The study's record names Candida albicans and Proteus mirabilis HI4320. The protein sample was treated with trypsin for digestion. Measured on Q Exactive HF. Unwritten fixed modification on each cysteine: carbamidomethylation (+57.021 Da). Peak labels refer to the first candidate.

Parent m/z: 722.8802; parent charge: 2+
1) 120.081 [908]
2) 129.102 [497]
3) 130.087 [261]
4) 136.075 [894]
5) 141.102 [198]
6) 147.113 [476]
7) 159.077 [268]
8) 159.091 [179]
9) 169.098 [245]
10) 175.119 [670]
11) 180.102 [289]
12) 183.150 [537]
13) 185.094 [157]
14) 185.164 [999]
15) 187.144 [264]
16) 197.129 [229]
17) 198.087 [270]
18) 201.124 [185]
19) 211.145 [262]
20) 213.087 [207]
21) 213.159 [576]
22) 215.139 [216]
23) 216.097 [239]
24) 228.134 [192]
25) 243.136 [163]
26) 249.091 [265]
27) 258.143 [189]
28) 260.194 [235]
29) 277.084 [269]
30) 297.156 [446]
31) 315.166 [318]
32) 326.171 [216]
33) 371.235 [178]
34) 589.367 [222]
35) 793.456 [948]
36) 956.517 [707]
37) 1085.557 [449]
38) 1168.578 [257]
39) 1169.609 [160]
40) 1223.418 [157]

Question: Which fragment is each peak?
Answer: 175.119 = y1 +R, 589.367 = y5, 793.456 = y7 +GF, 956.517 = y8 +Y, 1085.557 = y9 +E, 213.159 = b2 +VL, 185.164 = a2, 187.144 = int. TI-CO, 197.129 = int. TI-H2O, 215.139 = int. TI, 249.091 = int. M[Oxidation]E-CO, 277.084 = int. M[Oxidation]E, 120.081 = Imm-F, 136.075 = Imm-Y

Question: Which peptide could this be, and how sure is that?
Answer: VLM[Oxidation]EYGFTTIVR
Conf.: confident, 99%
Other contenders: nothing close